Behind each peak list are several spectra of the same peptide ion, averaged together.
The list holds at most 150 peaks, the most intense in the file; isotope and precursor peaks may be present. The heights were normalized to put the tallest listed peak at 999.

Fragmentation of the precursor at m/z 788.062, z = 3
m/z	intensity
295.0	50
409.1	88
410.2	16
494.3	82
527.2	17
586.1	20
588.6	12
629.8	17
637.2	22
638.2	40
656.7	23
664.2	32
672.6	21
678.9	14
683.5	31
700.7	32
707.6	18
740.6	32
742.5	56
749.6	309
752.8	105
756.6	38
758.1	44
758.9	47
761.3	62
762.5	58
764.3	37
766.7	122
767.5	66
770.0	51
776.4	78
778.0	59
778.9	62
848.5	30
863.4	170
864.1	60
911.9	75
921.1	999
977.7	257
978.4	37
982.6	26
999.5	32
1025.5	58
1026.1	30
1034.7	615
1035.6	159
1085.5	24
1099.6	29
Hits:
- FFNIDEVPITTWDALSQHTK | 90%
Modifications: none; Monoisotopic mass: 2361.1641 Da; Protein's organism: Schizosaccharomyces pombe
Peaks accounted for: 921.1 y(16)++, 1034.7 y(18)++, 749.6 y(13)++, 977.7 y(17)++, 863.4 y(15)++, 409.1 b(3)+, 295.0 b(2)+, 700.7 y(12)++, 1085.5 y(9)+, 637.2 b(5)+, 410.2 b(3)+ 13C

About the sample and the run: The sample was taken from Schizosaccharomyces pombe. Fragmentation was carried out by CID. Low-resolution MS/MS; allow 0.5 m/z on fragment masses.